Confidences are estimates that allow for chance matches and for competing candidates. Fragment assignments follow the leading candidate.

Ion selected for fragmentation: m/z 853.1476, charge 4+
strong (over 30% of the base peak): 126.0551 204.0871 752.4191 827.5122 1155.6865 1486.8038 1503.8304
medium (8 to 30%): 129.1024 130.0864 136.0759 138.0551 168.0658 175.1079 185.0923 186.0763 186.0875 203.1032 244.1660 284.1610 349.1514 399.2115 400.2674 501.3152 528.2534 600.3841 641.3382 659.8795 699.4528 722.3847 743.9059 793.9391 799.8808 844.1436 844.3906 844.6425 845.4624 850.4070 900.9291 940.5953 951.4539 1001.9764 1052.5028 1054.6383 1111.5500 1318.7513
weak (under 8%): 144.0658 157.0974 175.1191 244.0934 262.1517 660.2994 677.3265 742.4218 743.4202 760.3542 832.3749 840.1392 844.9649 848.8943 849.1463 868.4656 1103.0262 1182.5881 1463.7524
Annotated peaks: y1 175.1191; y2 262.1517; y3 399.2115; y4 528.2534; y5 641.3382; y7 868.4656; y9 1111.5500; y10 1182.5881; y14++ 799.8808; y15++ 850.4070; y16++ 900.9291; y17++ 951.4539; y18++ 1001.9764; y19++ 1052.5028; y20++ 1103.0262; b2 203.1032; b7 760.3542; b2-H2O 185.0923; b3-H2O 284.1610; a2 175.1079; parent-NH3++++ 848.8943; parent-NH3++++ M+1 849.1463
Best match: TTVNETNADGTTTTTTTTSTNNANENILEHSR - very high
Modifications: none
Calculated mass: 3408.5513 Da
Precursor mass error: +2.9 ppm
Cleavages seen: 17 of 31
Observed mass: 3408.561 Da
Order not fixed by the main ion series: V3-N7, A8-T12, S19-N22, N24-E25, N26-I27

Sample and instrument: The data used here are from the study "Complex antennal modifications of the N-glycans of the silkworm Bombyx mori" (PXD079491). The sample derives from Bombyx mori. Conditions of this sample: extract: HILIC glycopeptide enrichment, trypsin in-solution digest. Cleaved with trypsin. Acquired on Q Exactive HF with HCD.